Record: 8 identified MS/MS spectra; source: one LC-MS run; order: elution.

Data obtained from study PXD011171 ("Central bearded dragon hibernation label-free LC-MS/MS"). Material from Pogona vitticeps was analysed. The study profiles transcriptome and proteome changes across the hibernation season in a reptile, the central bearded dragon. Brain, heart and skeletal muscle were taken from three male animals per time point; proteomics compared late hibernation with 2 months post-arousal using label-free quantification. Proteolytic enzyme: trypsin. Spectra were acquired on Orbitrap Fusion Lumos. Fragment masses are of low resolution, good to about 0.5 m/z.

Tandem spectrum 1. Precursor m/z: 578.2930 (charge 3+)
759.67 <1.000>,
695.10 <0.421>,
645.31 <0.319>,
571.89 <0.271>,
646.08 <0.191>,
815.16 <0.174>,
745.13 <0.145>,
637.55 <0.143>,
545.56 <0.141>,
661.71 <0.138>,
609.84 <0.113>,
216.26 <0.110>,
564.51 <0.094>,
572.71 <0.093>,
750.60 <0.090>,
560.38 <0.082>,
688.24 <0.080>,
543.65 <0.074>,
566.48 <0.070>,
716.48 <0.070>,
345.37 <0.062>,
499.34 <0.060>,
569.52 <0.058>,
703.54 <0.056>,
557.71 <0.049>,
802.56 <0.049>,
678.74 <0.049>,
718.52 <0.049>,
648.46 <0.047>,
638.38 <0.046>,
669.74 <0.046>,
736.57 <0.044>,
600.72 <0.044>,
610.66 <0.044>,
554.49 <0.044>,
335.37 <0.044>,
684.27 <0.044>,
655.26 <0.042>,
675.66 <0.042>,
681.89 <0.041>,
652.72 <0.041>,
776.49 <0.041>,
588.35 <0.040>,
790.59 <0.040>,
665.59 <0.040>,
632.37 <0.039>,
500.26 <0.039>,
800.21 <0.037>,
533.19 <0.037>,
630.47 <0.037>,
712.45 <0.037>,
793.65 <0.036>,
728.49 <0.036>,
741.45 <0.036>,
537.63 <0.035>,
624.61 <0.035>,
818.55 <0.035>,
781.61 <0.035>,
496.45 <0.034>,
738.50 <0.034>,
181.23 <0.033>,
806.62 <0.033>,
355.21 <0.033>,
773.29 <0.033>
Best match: SQEVAEGSRVLLEC(cam)R (prob. 90%)
Chemical formula: C70H121N23O26S; Theoretical neutral mass: 1731.8574 Da; Mass error: -0.1 ppm; Backbone bonds with an ion: 5 of 14; Protein match: Palladin isoform X1 (PALLD, A0A6J0UMC5); Neutral mass: 1731.857 Da; Order taken from the database: S1-Q2, G7-R15
What each peak is:
759.67 <1.000> y13^2+,
695.10 <0.421> y12^2+,
645.31 <0.319> y11^2+,
571.89 <0.271> ?,
646.08 <0.191> ?,
815.16 <0.174> ?,
745.13 <0.145> ?,
637.55 <0.143> ?,
545.56 <0.141> y9^2+,
661.71 <0.138> ?,
609.84 <0.113> y10^2+,
216.26 <0.110> b2,
564.51 <0.094> ?,
572.71 <0.093> ?,
750.60 <0.090> y13-18^2+,
560.38 <0.082> y4-17,
688.24 <0.080> ?,
543.65 <0.074> ?,
566.48 <0.070> ?,
716.48 <0.070> ?,
345.37 <0.062> ?,
499.34 <0.060> ?,
569.52 <0.058> ?,
703.54 <0.056> ?,
557.71 <0.049> ?,
802.56 <0.049> ?,
678.74 <0.049> ?,
718.52 <0.049> ?,
648.46 <0.047> ?,
638.38 <0.046> ?,
669.74 <0.046> ?,
736.57 <0.044> ?,
600.72 <0.044> ?,
610.66 <0.044> ?,
554.49 <0.044> ?,
335.37 <0.044> ?,
684.27 <0.044> ?,
655.26 <0.042> ?,
675.66 <0.042> ?,
681.89 <0.041> ?,
652.72 <0.041> ?,
776.49 <0.041> ?,
588.35 <0.040> ?,
790.59 <0.040> ?,
665.59 <0.040> ?,
632.37 <0.039> ?,
500.26 <0.039> ?,
800.21 <0.037> ?,
533.19 <0.037> ?,
630.47 <0.037> ?,
712.45 <0.037> ?,
793.65 <0.036> ?,
728.49 <0.036> ?,
741.45 <0.036> ?,
537.63 <0.035> ?,
624.61 <0.035> ?,
818.55 <0.035> ?,
781.61 <0.035> ?,
496.45 <0.034> ?,
738.50 <0.034> ?,
181.23 <0.033> ?,
806.62 <0.033> ?,
355.21 <0.033> ?,
773.29 <0.033> ?

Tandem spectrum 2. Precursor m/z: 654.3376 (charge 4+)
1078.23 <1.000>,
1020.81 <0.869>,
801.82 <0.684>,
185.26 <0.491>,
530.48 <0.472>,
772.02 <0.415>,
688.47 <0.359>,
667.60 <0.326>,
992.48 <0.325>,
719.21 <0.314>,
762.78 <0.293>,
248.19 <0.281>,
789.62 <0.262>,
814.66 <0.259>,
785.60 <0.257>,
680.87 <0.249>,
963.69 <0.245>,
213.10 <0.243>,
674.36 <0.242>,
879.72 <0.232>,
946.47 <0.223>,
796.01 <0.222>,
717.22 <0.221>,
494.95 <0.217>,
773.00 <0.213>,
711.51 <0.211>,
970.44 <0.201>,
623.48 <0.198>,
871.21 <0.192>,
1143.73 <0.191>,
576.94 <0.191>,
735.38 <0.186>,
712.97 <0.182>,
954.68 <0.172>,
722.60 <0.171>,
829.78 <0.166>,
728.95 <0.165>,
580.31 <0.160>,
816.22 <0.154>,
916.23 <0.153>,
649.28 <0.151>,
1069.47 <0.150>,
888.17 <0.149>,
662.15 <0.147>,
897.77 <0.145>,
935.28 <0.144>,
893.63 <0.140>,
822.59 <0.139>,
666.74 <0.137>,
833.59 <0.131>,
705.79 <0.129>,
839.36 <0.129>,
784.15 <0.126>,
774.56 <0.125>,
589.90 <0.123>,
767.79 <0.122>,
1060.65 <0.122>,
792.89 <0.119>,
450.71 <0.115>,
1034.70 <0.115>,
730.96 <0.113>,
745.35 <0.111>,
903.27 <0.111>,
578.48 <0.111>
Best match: VISC(cam)DGGGGALGHPKVYINLDKDTK (prob. 99%)
Chemical formula: C113H184N32O37S; Theoretical neutral mass: 2613.3221 Da; Mass error: -0.3 ppm; Backbone bonds with an ion: 13 of 24; Protein match: NADH dehydrogenase [ubiquinone] iron-sulfur protein 6, mitochondrial (NDUFS6, A0A6J0TWA4); Neutral mass: 2613.321 Da; Order taken from the database: S3-C4, G9-A10, G12-H13, P14-Y17, I18-N19, L20-D23, T24-K25
What each peak is:
1078.23 <1.000> y21^2+,
1020.81 <0.869> y20^2+,
801.82 <0.684> y23^3+,
185.26 <0.491> a2,
530.48 <0.472> ?,
772.02 <0.415> ?,
688.47 <0.359> ?,
667.60 <0.326> ?,
992.48 <0.325> y19^2+,
719.21 <0.314> y6,
762.78 <0.293> ?,
248.19 <0.281> y2,
789.62 <0.262> ?,
814.66 <0.259> y14^2+,
785.60 <0.257> ?,
680.87 <0.249> y20^3+,
963.69 <0.245> y18^2+,
213.10 <0.243> b2,
674.36 <0.242> ?,
879.72 <0.232> ?,
946.47 <0.223> y8,
796.01 <0.222> ?,
717.22 <0.221> y12^2+,
494.95 <0.217> ?,
773.00 <0.213> ?,
711.51 <0.211> ?,
970.44 <0.201> ?,
623.48 <0.198> ?,
871.21 <0.192> y15^2+,
1143.73 <0.191> ?,
576.94 <0.191> ?,
735.38 <0.186> ?,
712.97 <0.182> ?,
954.68 <0.172> ?,
722.60 <0.171> ?,
829.78 <0.166> ?,
728.95 <0.165> ?,
580.31 <0.160> ?,
816.22 <0.154> ?,
916.23 <0.153> ?,
649.28 <0.151> ?,
1069.47 <0.150> ?,
888.17 <0.149> ?,
662.15 <0.147> ?,
897.77 <0.145> ?,
935.28 <0.144> y17^2+,
893.63 <0.140> ?,
822.59 <0.139> ?,
666.74 <0.137> ?,
833.59 <0.131> ?,
705.79 <0.129> ?,
839.36 <0.129> y24^3+,
784.15 <0.126> ?,
774.56 <0.125> ?,
589.90 <0.123> ?,
767.79 <0.122> ?,
1060.65 <0.122> ?,
792.89 <0.119> ?,
450.71 <0.115> ?,
1034.70 <0.115> ?,
730.96 <0.113> ?,
745.35 <0.111> ?,
903.27 <0.111> ?,
578.48 <0.111> ?

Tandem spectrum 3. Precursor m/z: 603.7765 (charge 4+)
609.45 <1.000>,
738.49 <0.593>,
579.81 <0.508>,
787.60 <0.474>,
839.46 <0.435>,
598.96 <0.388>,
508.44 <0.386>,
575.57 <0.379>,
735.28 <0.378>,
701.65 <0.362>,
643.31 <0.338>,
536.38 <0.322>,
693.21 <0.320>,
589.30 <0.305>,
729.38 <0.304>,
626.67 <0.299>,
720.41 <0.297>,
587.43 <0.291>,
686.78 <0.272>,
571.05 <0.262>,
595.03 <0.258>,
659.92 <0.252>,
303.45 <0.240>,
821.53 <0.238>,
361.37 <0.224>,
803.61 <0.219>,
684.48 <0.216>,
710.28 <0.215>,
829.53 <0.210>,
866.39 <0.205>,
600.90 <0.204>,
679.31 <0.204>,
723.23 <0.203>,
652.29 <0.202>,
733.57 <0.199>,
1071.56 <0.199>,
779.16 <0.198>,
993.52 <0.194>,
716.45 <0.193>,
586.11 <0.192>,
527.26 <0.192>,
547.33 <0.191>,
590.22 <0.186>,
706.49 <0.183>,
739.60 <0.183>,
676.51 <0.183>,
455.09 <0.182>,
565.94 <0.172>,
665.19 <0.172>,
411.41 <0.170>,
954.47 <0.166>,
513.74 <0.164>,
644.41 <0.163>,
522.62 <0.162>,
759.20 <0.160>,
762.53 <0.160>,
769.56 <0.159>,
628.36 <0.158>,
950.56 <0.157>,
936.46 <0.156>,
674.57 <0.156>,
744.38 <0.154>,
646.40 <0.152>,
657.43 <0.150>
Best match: KIAEHNQSYSQDGDTETFWR (prob. 99%)
Chemical formula: C104H150N30O37; Theoretical neutral mass: 2411.0778 Da; Mass error: -0.4 ppm; Backbone bonds with an ion: 10 of 19; Protein match: Thymopoietin isoform X1 (TMPO, A0A6J0ULL0); Neutral mass: 2411.077 Da; Order taken from the database: K1-S8, Q11-D12, W19-R20
What each peak is:
609.45 <1.000> y4,
738.49 <0.593> y5,
579.81 <0.508> b10^2+,
787.60 <0.474> b14^2+,
839.46 <0.435> y6,
598.96 <0.388> ?,
508.44 <0.386> y3,
575.57 <0.379> ?,
735.28 <0.378> ?,
701.65 <0.362> b12^2+,
643.31 <0.338> ?,
536.38 <0.322> b9^2+,
693.21 <0.320> ?,
589.30 <0.305> ?,
729.38 <0.304> ?,
626.67 <0.299> ?,
720.41 <0.297> ?,
587.43 <0.291> ?,
686.78 <0.272> ?,
571.05 <0.262> b10-18^2+,
595.03 <0.258> ?,
659.92 <0.252> ?,
303.45 <0.240> ?,
821.53 <0.238> b7 or y6-18,
361.37 <0.224> y2,
803.61 <0.219> b7-18,
684.48 <0.216> ?,
710.28 <0.215> ?,
829.53 <0.210> ?,
866.39 <0.205> ?,
600.90 <0.204> ?,
679.31 <0.204> ?,
723.23 <0.203> ?,
652.29 <0.202> ?,
733.57 <0.199> ?,
1071.56 <0.199> b9,
779.16 <0.198> ?,
993.52 <0.194> y8-18,
716.45 <0.193> ?,
586.11 <0.192> ?,
527.26 <0.192> ?,
547.33 <0.191> ?,
590.22 <0.186> ?,
706.49 <0.183> ?,
739.60 <0.183> y5 isotope,
676.51 <0.183> b6-17,
455.09 <0.182> b8^2+,
565.94 <0.172> ?,
665.19 <0.172> ?,
411.41 <0.170> ?,
954.47 <0.166> y7,
513.74 <0.164> ?,
644.41 <0.163> ?,
522.62 <0.162> ?,
759.20 <0.160> ?,
762.53 <0.160> ?,
769.56 <0.159> ?,
628.36 <0.158> ?,
950.56 <0.157> ?,
936.46 <0.156> ?,
674.57 <0.156> ?,
744.38 <0.154> ?,
646.40 <0.152> ?,
657.43 <0.150> ?

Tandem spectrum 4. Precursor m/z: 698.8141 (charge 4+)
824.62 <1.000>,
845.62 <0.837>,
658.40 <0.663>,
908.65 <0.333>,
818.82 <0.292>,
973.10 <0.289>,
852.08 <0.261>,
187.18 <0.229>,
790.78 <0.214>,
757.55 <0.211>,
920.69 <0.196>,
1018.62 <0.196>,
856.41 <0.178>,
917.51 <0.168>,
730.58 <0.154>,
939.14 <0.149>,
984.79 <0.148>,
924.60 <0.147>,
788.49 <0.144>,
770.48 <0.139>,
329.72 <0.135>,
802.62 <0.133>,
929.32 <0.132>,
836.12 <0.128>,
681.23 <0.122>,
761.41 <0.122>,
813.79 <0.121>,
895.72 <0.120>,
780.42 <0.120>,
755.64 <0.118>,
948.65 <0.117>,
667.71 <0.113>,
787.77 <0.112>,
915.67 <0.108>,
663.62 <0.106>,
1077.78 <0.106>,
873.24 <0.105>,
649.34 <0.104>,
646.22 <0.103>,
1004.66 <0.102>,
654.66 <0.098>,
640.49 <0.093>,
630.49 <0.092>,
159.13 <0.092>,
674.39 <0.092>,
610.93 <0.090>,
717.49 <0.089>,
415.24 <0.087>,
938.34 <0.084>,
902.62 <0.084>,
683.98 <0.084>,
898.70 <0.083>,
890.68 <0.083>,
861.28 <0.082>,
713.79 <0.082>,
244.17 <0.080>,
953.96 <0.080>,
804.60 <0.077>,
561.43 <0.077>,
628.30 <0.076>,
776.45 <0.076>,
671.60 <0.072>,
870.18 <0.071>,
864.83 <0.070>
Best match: SAWRHYQTTQEADDWC(cam)VPSTEPK (prob. 99%)
Chemical formula: C121H174N34O41S; Theoretical neutral mass: 2791.2296 Da; Mass error: -0.8 ppm; Backbone bonds with an ion: 11 of 22; Protein match: Protein-serine/threonine kinase (PDK2, A0A6J0TU42); Neutral mass: 2791.227 Da; Order taken from the database: A2-Q10, E11-A12, S19-T20, P22-K23
What each peak is:
824.62 <1.000> ?,
845.62 <0.837> b14^2+,
658.40 <0.663> y6,
908.65 <0.333> ?,
818.82 <0.292> ?,
973.10 <0.289> ?,
852.08 <0.261> ?,
187.18 <0.229> y3^2+,
790.78 <0.214> ?,
757.55 <0.211> y7,
920.69 <0.196> ?,
1018.62 <0.196> b16^2+,
856.41 <0.178> ?,
917.51 <0.168> y8,
730.58 <0.154> b12^2+,
939.14 <0.149> ?,
984.79 <0.148> ?,
924.60 <0.147> ?,
788.49 <0.144> ?,
770.48 <0.139> ?,
329.72 <0.135> ?,
802.62 <0.133> ?,
929.32 <0.132> b7 or b15-18^2+,
836.12 <0.128> ?,
681.23 <0.122> ?,
761.41 <0.122> ?,
813.79 <0.121> ?,
895.72 <0.120> ?,
780.42 <0.120> ?,
755.64 <0.118> ?,
948.65 <0.117> ?,
667.71 <0.113> y11^2+,
787.77 <0.112> b13^2+,
915.67 <0.108> ?,
663.62 <0.106> ?,
1077.78 <0.106> ?,
873.24 <0.105> ?,
649.34 <0.104> ?,
646.22 <0.103> ?,
1004.66 <0.102> ?,
654.66 <0.098> ?,
640.49 <0.093> ?,
630.49 <0.092> b10^2+,
159.13 <0.092> ?,
674.39 <0.092> ?,
610.93 <0.090> ?,
717.49 <0.089> ?,
415.24 <0.087> ?,
938.34 <0.084> b15^2+,
902.62 <0.084> y22^3+,
683.98 <0.084> ?,
898.70 <0.083> ?,
890.68 <0.083> ?,
861.28 <0.082> ?,
713.79 <0.082> ?,
244.17 <0.080> y2,
953.96 <0.080> ?,
804.60 <0.077> ?,
561.43 <0.077> y5,
628.30 <0.076> ?,
776.45 <0.076> ?,
671.60 <0.072> ?,
870.18 <0.071> ?,
864.83 <0.070> ?

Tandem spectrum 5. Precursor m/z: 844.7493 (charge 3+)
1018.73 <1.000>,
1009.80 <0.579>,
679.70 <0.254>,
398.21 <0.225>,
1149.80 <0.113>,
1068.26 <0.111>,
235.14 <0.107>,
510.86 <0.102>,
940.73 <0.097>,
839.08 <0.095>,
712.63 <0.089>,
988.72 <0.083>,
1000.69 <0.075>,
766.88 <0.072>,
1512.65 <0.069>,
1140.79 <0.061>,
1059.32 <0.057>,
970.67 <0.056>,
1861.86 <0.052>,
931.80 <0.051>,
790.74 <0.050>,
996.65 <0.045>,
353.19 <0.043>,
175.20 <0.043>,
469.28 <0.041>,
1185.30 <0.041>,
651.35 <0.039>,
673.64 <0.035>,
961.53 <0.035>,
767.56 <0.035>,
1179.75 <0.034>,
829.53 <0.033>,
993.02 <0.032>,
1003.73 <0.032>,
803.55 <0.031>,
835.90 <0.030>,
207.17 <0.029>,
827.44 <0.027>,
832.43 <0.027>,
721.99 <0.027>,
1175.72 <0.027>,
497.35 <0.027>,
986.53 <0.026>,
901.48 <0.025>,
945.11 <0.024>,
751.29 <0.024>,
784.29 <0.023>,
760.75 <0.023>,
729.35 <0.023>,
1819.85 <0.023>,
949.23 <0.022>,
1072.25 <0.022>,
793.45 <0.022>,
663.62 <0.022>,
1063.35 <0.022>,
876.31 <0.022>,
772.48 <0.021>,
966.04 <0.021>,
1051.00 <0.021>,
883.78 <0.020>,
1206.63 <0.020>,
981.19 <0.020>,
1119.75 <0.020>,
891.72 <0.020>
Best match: YAYVPGNSYRPEDGSFTLPSRR (prob. 90%)
Chemical formula: C113H166N32O35; Theoretical neutral mass: 2531.2193 Da; Mass error: +2.7 ppm; Backbone bonds with an ion: 9 of 21; Protein match: Splicing regulator ARVCF isoform X1 (ARVCF, A0ABM5F324); Neutral mass: 2531.226 Da; Order taken from the database: P5-G6, N7-D13, G14-F16, T17-L18, P19-R21
What each peak is:
1018.73 <1.000> y18^2+,
1009.80 <0.579> b18^2+,
679.70 <0.254> y18^3+,
398.21 <0.225> b3,
1149.80 <0.113> y20^2+,
1068.26 <0.111> y19^2+,
235.14 <0.107> b2,
510.86 <0.102> y9^2+,
940.73 <0.097> ?,
839.08 <0.095> precursor-18^3+,
712.63 <0.089> y19^3+,
988.72 <0.083> ?,
1000.69 <0.075> ?,
766.88 <0.072> y20^3+,
1512.65 <0.069> b13,
1140.79 <0.061> ?,
1059.32 <0.057> ?,
970.67 <0.056> ?,
1861.86 <0.052> ?,
931.80 <0.051> ?,
790.74 <0.050> ?,
996.65 <0.045> ?,
353.19 <0.043> ?,
175.20 <0.043> y1,
469.28 <0.041> a4,
1185.30 <0.041> y21^2+,
651.35 <0.039> b6,
673.64 <0.035> ?,
961.53 <0.035> ?,
767.56 <0.035> ?,
1179.75 <0.034> b21^2+,
829.53 <0.033> ?,
993.02 <0.032> ?,
1003.73 <0.032> ?,
803.55 <0.031> ?,
835.90 <0.030> ?,
207.17 <0.029> a2,
827.44 <0.027> ?,
832.43 <0.027> ?,
721.99 <0.027> ?,
1175.72 <0.027> ?,
497.35 <0.027> ?,
986.53 <0.026> ?,
901.48 <0.025> ?,
945.11 <0.024> ?,
751.29 <0.024> ?,
784.29 <0.023> ?,
760.75 <0.023> ?,
729.35 <0.023> y6,
1819.85 <0.023> ?,
949.23 <0.022> ?,
1072.25 <0.022> ?,
793.45 <0.022> ?,
663.62 <0.022> ?,
1063.35 <0.022> ?,
876.31 <0.022> ?,
772.48 <0.021> ?,
966.04 <0.021> ?,
1051.00 <0.021> ?,
883.78 <0.020> ?,
1206.63 <0.020> ?,
981.19 <0.020> ?,
1119.75 <0.020> ?,
891.72 <0.020> ?

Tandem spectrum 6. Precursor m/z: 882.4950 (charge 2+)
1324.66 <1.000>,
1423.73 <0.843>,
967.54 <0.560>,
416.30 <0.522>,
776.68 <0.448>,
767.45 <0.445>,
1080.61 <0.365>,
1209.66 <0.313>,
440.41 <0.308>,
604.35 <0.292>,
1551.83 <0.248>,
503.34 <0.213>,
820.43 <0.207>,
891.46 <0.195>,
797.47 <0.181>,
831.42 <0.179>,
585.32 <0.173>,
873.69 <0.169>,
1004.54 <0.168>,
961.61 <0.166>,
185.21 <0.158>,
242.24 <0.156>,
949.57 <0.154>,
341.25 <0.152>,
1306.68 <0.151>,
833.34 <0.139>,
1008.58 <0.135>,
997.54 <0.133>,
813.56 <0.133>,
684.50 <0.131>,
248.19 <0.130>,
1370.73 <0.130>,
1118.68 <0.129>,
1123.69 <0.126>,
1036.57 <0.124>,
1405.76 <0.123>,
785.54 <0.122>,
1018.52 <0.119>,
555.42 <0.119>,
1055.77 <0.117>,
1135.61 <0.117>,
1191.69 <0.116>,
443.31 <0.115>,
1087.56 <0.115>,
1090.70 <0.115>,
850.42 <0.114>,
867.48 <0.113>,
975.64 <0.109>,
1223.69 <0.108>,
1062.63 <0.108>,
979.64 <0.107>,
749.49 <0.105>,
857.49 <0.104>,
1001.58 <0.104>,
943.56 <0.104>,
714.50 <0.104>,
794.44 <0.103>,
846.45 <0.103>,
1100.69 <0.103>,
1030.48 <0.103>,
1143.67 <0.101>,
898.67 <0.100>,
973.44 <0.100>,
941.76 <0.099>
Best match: VLKVDELSLYTSPATK (prob. 99%)
Chemical formula: C80H134N18O26; Theoretical neutral mass: 1762.9717 Da; Mass error: +2.1 ppm; Backbone bonds with an ion: 11 of 15; Protein match: MICOS complex subunit (APOO, A0A6J0TCS8); Neutral mass: 1762.975 Da; Order taken from the database: V1-L2, S8-L9, P13-A14, T15-K16
What each peak is:
1324.66 <1.000> y12,
1423.73 <0.843> y13,
967.54 <0.560> y9,
416.30 <0.522> y4,
776.68 <0.448> y14^2+,
767.45 <0.445> y7,
1080.61 <0.365> y10,
1209.66 <0.313> y11,
440.41 <0.308> b4,
604.35 <0.292> y6,
1551.83 <0.248> y14,
503.34 <0.213> y5,
820.43 <0.207> ?,
891.46 <0.195> ?,
797.47 <0.181> b7,
831.42 <0.179> ?,
585.32 <0.173> ?,
873.69 <0.169> precursor-18^2+,
1004.54 <0.168> ?,
961.61 <0.166> ?,
185.21 <0.158> a2,
242.24 <0.156> ?,
949.57 <0.154> y9-18,
341.25 <0.152> b3,
1306.68 <0.151> y12-18,
833.34 <0.139> ?,
1008.58 <0.135> ?,
997.54 <0.133> b9,
813.56 <0.133> ?,
684.50 <0.131> b6,
248.19 <0.130> y2,
1370.73 <0.130> ?,
1118.68 <0.129> ?,
1123.69 <0.126> ?,
1036.57 <0.124> ?,
1405.76 <0.123> y13-18,
785.54 <0.122> ?,
1018.52 <0.119> ?,
555.42 <0.119> b5,
1055.77 <0.117> ?,
1135.61 <0.117> ?,
1191.69 <0.116> y11-18,
443.31 <0.115> ?,
1087.56 <0.115> ?,
1090.70 <0.115> ?,
850.42 <0.114> ?,
867.48 <0.113> b8-17,
975.64 <0.109> ?,
1223.69 <0.108> ?,
1062.63 <0.108> y10-18,
979.64 <0.107> b9-18,
749.49 <0.105> y7-18,
857.49 <0.104> ?,
1001.58 <0.104> ?,
943.56 <0.104> ?,
714.50 <0.104> ?,
794.44 <0.103> ?,
846.45 <0.103> ?,
1100.69 <0.103> ?,
1030.48 <0.103> ?,
1143.67 <0.101> b10-17,
898.67 <0.100> ?,
973.44 <0.100> ?,
941.76 <0.099> ?

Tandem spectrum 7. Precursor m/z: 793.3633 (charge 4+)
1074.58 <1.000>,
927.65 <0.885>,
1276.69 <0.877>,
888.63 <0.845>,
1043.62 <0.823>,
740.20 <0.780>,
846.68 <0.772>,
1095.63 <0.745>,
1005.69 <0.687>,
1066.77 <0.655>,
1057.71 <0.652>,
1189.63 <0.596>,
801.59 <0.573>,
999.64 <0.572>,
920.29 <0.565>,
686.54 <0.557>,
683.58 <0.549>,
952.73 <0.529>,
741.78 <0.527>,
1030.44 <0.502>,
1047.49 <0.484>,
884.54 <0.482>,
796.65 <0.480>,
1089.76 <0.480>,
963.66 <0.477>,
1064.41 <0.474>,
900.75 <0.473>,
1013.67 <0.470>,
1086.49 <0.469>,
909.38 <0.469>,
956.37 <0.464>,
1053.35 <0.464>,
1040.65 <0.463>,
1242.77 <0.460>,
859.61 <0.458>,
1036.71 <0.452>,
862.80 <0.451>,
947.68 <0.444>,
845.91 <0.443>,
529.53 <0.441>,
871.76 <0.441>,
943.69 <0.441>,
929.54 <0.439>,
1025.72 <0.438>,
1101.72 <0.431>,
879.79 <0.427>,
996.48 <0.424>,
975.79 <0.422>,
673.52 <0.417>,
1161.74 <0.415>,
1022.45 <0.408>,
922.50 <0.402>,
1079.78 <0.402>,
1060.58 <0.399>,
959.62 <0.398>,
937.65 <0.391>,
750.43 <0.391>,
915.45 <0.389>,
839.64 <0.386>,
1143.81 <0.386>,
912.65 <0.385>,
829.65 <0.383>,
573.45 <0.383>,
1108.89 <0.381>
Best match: IDC(cam)KPSGTSELEEDEGFSDWSQKLEQR (prob. 90%)
Chemical formula: C133H204N36O52S; Theoretical neutral mass: 3169.4146 Da; Mass error: +3.0 ppm; Backbone bonds with an ion: 8 of 26; Protein match: Lymphocyte-specific protein 1 isoform X1 (LSP1, A0A6J0T741); Neutral mass: 3169.424 Da; Order taken from the database: I1-E12, E13-E15, G16-F17, K23-R27
What each peak is:
1074.58 <1.000> y8,
927.65 <0.885> y15^2+,
1276.69 <0.877> y10,
888.63 <0.845> y7,
1043.62 <0.823> ?,
740.20 <0.780> ?,
846.68 <0.772> ?,
1095.63 <0.745> ?,
1005.69 <0.687> ?,
1066.77 <0.655> ?,
1057.71 <0.652> ?,
1189.63 <0.596> y9,
801.59 <0.573> y6,
999.64 <0.572> ?,
920.29 <0.565> ?,
686.54 <0.557> ?,
683.58 <0.549> ?,
952.73 <0.529> ?,
741.78 <0.527> ?,
1030.44 <0.502> ?,
1047.49 <0.484> ?,
884.54 <0.482> ?,
796.65 <0.480> ?,
1089.76 <0.480> ?,
963.66 <0.477> ?,
1064.41 <0.474> ?,
900.75 <0.473> ?,
1013.67 <0.470> ?,
1086.49 <0.469> ?,
909.38 <0.469> ?,
956.37 <0.464> ?,
1053.35 <0.464> ?,
1040.65 <0.463> ?,
1242.77 <0.460> ?,
859.61 <0.458> ?,
1036.71 <0.452> ?,
862.80 <0.451> ?,
947.68 <0.444> ?,
845.91 <0.443> b15^2+,
529.53 <0.441> ?,
871.76 <0.441> ?,
943.69 <0.441> ?,
929.54 <0.439> ?,
1025.72 <0.438> ?,
1101.72 <0.431> ?,
879.79 <0.427> ?,
996.48 <0.424> ?,
975.79 <0.422> ?,
673.52 <0.417> y5,
1161.74 <0.415> ?,
1022.45 <0.408> ?,
922.50 <0.402> ?,
1079.78 <0.402> ?,
1060.58 <0.399> ?,
959.62 <0.398> ?,
937.65 <0.391> ?,
750.43 <0.391> ?,
915.45 <0.389> ?,
839.64 <0.386> ?,
1143.81 <0.386> ?,
912.65 <0.385> ?,
829.65 <0.383> ?,
573.45 <0.383> ?,
1108.89 <0.381> ?

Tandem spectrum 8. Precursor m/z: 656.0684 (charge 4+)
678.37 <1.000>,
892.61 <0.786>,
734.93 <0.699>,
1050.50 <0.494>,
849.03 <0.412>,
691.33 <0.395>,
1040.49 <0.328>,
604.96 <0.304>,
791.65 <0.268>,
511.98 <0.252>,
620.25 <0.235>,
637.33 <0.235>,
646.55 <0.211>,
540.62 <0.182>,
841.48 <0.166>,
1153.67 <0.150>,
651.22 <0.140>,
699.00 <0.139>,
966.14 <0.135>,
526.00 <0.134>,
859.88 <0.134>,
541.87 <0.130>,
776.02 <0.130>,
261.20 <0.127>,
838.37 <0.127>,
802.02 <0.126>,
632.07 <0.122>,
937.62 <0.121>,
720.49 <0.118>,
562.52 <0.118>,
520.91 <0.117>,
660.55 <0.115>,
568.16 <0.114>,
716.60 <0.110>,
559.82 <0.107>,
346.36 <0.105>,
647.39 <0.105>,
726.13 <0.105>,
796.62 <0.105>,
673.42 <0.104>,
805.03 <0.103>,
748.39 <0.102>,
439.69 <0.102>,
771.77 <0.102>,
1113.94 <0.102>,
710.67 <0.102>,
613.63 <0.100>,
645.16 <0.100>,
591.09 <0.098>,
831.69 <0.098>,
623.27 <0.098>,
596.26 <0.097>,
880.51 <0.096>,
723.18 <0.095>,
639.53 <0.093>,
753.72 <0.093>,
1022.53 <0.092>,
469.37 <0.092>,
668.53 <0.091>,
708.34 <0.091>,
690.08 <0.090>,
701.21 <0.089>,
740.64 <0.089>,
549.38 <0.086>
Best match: LHASPNAFSDLLFQSDATRSC(cam)QR (prob. 99%)
Chemical formula: C111H173N35O37S; Theoretical neutral mass: 2620.2452 Da; Mass error: -0.3 ppm; Backbone bonds with an ion: 9 of 22; Protein match: Coiled-coil domain-containing protein 141 isoform X1 (CCDC141, A0A6J0UGF6); Neutral mass: 2620.244 Da; Order taken from the database: L1-N6, Q14-D16, A17-R23
What each peak is:
678.37 <1.000> y11^2+,
892.61 <0.786> y15^2+,
734.93 <0.699> y12^2+,
1050.50 <0.494> ?,
849.03 <0.412> y14^2+,
691.33 <0.395> b7,
1040.49 <0.328> b10,
604.96 <0.304> y10^2+,
791.65 <0.268> y13^2+,
511.98 <0.252> ?,
620.25 <0.235> b6,
637.33 <0.235> ?,
646.55 <0.211> ?,
540.62 <0.182> ?,
841.48 <0.166> ?,
1153.67 <0.150> ?,
651.22 <0.140> ?,
699.00 <0.139> ?,
966.14 <0.135> y16^2+,
526.00 <0.134> ?,
859.88 <0.134> ?,
541.87 <0.130> ?,
776.02 <0.130> ?,
261.20 <0.127> ?,
838.37 <0.127> b8,
802.02 <0.126> ?,
632.07 <0.122> ?,
937.62 <0.121> ?,
720.49 <0.118> ?,
562.52 <0.118> ?,
520.91 <0.117> b10^2+,
660.55 <0.115> ?,
568.16 <0.114> ?,
716.60 <0.110> ?,
559.82 <0.107> ?,
346.36 <0.105> b7^2+,
647.39 <0.105> ?,
726.13 <0.105> ?,
796.62 <0.105> ?,
673.42 <0.104> ?,
805.03 <0.103> ?,
748.39 <0.102> ?,
439.69 <0.102> y7^2+,
771.77 <0.102> ?,
1113.94 <0.102> ?,
710.67 <0.102> ?,
613.63 <0.100> ?,
645.16 <0.100> ?,
591.09 <0.098> ?,
831.69 <0.098> ?,
623.27 <0.098> ?,
596.26 <0.097> ?,
880.51 <0.096> ?,
723.18 <0.095> ?,
639.53 <0.093> ?,
753.72 <0.093> ?,
1022.53 <0.092> ?,
469.37 <0.092> ?,
668.53 <0.091> ?,
708.34 <0.091> ?,
690.08 <0.090> ?,
701.21 <0.089> ?,
740.64 <0.089> ?,
549.38 <0.086> ?